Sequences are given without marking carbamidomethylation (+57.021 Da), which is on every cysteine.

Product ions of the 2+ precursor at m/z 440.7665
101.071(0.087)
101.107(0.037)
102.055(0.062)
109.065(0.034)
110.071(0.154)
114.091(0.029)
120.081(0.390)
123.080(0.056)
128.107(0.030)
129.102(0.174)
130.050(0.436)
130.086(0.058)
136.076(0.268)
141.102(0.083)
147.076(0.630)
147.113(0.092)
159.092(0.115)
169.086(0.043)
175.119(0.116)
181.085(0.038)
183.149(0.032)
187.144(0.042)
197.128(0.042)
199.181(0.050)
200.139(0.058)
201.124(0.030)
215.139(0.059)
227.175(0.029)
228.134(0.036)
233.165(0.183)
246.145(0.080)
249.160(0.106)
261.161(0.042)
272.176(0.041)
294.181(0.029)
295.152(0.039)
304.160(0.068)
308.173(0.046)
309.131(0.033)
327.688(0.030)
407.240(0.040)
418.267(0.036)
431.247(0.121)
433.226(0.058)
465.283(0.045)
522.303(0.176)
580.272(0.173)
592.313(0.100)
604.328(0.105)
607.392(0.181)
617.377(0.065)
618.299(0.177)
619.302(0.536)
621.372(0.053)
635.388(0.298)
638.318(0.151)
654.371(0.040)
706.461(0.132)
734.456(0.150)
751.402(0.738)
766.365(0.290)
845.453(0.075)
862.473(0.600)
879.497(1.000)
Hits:
1) LTLHGLVQ	very strong
Mods: none; Elemental formula: C40H69N11O11; Calculated mass: 879.5178 Da; Share of listed intensity explained: 29%; Bond coverage: 5 of 7; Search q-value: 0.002; Measured neutral mass: 879.518 Da; Residues whose order the peaks leave open: L1-T2, L3-H4
Fragment assignments: 147.08: y1 | 130.05: y1-NH3 | 635.39: b6 | 607.39: a6 | 522.30: b5 | 110.07: immonium H | 734.46: b7 | 706.46: a7 | 101.07: immonium Q | 246.15: y2 | 617.38: b6-H2O | 215.14: b2 | 308.17: internal LHG | 465.28: b4 | 187.14: a2 | 197.13: b2-H2O | 407.24: internal HGLV | 228.13: y2-H2O

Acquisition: Derived from Nicotiana benthamiana. Recorded for this sample: material: leaf nuclear fractions and isolated Cajal bodies; extract: fluorescence-activated sorted nuclei and particles, crosslink reversed; method: label-free, Orbitrap Exploris 480, top20 HCD; pooled peak list. enzyme=trypsin. The peak lists were processed by MaxQuant, which moves fragments of known charge to their 1+ m/z.